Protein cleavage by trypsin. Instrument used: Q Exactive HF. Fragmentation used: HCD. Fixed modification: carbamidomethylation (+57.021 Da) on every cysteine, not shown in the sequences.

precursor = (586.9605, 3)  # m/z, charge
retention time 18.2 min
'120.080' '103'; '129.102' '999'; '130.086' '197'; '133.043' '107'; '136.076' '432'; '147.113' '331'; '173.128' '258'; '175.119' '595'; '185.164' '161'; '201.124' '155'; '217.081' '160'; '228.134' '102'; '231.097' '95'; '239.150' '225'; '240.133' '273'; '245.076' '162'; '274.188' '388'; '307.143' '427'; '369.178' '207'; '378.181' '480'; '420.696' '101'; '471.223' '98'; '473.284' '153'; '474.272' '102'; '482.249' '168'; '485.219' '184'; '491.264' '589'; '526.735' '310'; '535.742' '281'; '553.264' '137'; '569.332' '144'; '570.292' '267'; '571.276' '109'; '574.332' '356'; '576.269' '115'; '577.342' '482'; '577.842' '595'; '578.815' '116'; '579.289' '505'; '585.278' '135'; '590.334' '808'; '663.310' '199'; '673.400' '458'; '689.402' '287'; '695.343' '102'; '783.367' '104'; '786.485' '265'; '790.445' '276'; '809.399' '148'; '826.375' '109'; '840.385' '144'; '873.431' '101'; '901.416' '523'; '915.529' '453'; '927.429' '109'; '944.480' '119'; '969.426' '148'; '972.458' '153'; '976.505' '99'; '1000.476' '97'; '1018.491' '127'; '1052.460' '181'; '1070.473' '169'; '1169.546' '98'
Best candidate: KSEHATEGETVVLACK
Certainty: 0.99
Theoretical neutral mass: 1757.8618 Da
Error: -1.2 ppm
Bonds covered: 9 of 15
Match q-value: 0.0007
From protein: Basigin (BSG, A0A0B8RT65)
Protein positions: 112-127
Measured neutral mass: 1757.860 Da
Stretches of unproven order: K1-E7
Fragment assignments:
* 147.113 = y1
* 307.143 = y2
* 378.181 = y3
* 491.264 = y4
* 590.334 = y5
* 689.402 = y6
* 790.445 = y7
* 976.505 = y9
* 783.367 = b7
* 840.385 = b8
* 420.696 = b8++
* 969.426 = b9
* 485.219 = b9++
* 1070.473 = b10
* 535.742 = b10++
* 1169.546 = b11
* 585.278 = b11++
* 129.102 = y1-H2O
* 130.086 = y1-NH3
* 1052.460 = b10-H2O
* 526.735 = b10-H2O++
* 576.269 = b11-H2O++
* 133.043 = C(cam) immonium